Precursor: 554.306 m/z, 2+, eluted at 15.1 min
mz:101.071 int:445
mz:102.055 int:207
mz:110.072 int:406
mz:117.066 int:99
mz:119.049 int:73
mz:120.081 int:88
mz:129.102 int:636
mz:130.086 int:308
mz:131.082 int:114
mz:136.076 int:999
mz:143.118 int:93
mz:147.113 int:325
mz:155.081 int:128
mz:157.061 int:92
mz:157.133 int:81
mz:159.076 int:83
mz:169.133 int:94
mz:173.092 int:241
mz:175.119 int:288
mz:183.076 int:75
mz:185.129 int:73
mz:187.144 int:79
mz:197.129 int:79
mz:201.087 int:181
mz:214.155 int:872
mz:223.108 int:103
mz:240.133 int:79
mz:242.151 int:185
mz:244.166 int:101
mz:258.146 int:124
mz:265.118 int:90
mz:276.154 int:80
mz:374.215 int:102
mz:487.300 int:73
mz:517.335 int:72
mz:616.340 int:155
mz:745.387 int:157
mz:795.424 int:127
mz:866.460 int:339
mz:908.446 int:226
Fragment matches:
101.071: a1
102.055: immonium E
129.102: y1-18
130.086: y1-17
136.076: immonium Y
147.113: y1
157.133: LA-28 internal
185.129: LA internal
214.155: a2
242.151: b2
258.146: y2-18
276.154: y2
517.335: y4
795.424: y6
866.460: y7
Peptide call: (+57.02)-ALAYDKLEK (70%)

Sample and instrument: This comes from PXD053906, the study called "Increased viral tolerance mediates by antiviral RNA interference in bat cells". The sample was taken from Pteropus alecto. Recorded for this sample: strain: PaKi (bat kidney cell line); material: cell lysate immunoprecipitate; treatment: Sindbis virus (SINV-GFP) infection; dose: MOI 0.5; time: 24 h post infection; extract: J2 anti-dsRNA antibody pull-down. Digest: trypsin. Precursors were fragmented using HCD; instrument: Q Exactive HF.